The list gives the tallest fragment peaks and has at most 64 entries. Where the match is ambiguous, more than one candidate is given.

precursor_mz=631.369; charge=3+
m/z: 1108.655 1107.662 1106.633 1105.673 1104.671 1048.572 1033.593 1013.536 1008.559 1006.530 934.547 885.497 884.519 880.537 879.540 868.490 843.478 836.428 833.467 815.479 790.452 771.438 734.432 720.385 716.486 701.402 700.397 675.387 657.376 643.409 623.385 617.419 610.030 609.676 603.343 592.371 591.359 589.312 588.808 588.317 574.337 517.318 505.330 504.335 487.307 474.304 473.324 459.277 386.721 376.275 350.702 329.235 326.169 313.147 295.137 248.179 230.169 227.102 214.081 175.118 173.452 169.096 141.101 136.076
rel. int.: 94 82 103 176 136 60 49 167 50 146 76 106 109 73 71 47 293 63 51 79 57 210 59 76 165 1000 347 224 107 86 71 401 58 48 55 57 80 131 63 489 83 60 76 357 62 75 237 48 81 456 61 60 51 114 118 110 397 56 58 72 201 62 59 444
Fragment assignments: 136.076 is Imm-Y | 230.169 is whole tag | 376.275 is y1 | 459.277 is b3 | 487.307 is y2-NH3 | 504.335 is y2 | 588.317 is b4 | 617.419 is y3 | 701.402 is b5 | 716.486 is y4 | 879.540 is y5 | 880.537 is y5 isotope | 885.497 is b7 | 1013.536 is b8
Call: (+229.16)-SAAELPSQYVLQK(+229.16)
Probability: 99%
Mods: a TMT 6/10/11-plex tag on the N-terminus and a TMT 6/10/11-plex tag on K13
Elemental formula: C80[13C]8H144N18[15N]2O25
Calculated mass: 1891.0821 Da
Explained intensity: 46%
Backbone bonds with an ion: 9 of 12
Residues the ladder does not order: S1-A3, P6-S7
Further peaks fit a co-eluting peptide: (+229.16)-STVGTPAYIAPEVLSR, 3+, precursor 630.69. Ions: 175.118 is y1 | 474.304 is y4 | 517.318 is b3 | 574.337 is b4 | 603.343 is y5 | 675.387 is b5 | 700.397 is y6 | 771.438 is y7 | 843.478 is b7 | 884.519 is y8

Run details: Sample organism: Arabidopsis thaliana. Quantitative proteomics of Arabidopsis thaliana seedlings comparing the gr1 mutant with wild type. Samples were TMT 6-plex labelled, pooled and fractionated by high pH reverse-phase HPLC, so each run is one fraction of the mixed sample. Liquid nitrogen grinding, urea lysis, TCA precipitation, trypsin digestion, TMT 6-plex labelling, high pH RP-HPLC into 18 fractions, nanoLC-MS/MS on Q Exactive with EASY-nLC 1000. The sample: material: seedling. Digestion enzyme: trypsin. Spectra from Q Exactive, fragmentation method HCD.